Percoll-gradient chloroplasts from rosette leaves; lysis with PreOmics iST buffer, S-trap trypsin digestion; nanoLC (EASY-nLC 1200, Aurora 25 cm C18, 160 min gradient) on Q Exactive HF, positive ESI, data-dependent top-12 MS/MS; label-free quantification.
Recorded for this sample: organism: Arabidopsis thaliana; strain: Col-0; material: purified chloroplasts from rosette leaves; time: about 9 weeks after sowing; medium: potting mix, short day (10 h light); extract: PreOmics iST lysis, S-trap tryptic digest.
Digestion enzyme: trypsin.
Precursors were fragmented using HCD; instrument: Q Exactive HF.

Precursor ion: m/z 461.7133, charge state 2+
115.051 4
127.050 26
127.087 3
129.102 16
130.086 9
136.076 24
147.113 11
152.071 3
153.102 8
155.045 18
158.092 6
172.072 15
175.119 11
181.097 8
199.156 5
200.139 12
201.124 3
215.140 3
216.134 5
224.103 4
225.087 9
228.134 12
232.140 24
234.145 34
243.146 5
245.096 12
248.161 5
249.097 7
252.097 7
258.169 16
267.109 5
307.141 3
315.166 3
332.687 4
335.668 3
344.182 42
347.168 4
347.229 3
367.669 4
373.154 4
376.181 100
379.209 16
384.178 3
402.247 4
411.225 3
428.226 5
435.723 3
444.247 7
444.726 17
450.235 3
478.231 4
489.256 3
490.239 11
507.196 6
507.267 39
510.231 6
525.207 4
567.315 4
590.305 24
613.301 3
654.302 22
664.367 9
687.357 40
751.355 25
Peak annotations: 155.045 [b2-17] | 158.092 [y1-17] | 172.072 [b2] | 175.119 [y1] | 232.140 [y2] | 252.097 [b3-17] | 344.182 [y6-64^2] | 367.669 [y6-17^2] | 373.154 [PM[Oxidation]Q internal] | 376.181 [y6^2] | 379.209 [y3] | 489.256 [y4-18] | 490.239 [y4-17] | 507.267 [y4] | 590.305 [y5-64] | 654.302 [y5] | 687.357 [y6-64] | 751.355 [y6]
Proposed peptides: {"GNPM[Oxidation]QFGR": 0.99}
PTMs: oxidation on M4 | Elemental formula: C38H59N13O12S | Calculated monoisotopic mass: 921.4127 Da | Precursor error: -0.7 ppm | Share of listed intensity explained: 54% | Bonds covered: 6 of 7 | Precursor neutral mass: 921.412 Da